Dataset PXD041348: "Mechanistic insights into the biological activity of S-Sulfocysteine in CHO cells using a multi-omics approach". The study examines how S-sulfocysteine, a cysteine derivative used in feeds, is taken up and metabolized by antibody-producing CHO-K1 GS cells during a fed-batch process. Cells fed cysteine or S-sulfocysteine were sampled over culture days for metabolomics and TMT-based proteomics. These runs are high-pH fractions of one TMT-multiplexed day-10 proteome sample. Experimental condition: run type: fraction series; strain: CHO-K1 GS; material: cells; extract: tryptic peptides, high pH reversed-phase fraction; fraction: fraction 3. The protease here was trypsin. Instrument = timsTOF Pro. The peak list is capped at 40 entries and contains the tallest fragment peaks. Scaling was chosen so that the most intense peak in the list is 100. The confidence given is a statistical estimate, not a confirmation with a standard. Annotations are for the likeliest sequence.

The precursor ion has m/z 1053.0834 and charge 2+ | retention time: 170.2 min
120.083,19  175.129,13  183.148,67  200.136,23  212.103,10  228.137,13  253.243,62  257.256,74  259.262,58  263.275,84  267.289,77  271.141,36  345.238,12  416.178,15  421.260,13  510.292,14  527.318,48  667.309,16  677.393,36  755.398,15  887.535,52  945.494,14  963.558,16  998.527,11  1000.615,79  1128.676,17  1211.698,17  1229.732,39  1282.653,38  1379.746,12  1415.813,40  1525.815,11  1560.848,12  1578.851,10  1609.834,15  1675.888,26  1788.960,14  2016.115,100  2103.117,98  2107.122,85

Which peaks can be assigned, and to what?
2016.115,b15
1000.615,b6
887.535,b5
527.318,y5
1229.732,b8
677.393,b3
1675.888,b12
1211.698,b8-H2O
1128.676,b7
416.178,internal QTAD
1788.960,b13
510.292,y5-NH3
1560.848,b11-H2O
1578.851,b11

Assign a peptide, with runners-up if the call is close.
(+304.21)-VLC(+57.02)PIIQTADYPINLA
Est. probability: 99%

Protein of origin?
CLIP-associating protein 1 (A0A8C2LVA9), residues 1443 to 1458 (other genes whose proteins hold it: 8).

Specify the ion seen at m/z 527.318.
mz=527.318; ion=y5; description=the last 5 residues (PINLA), charge 1+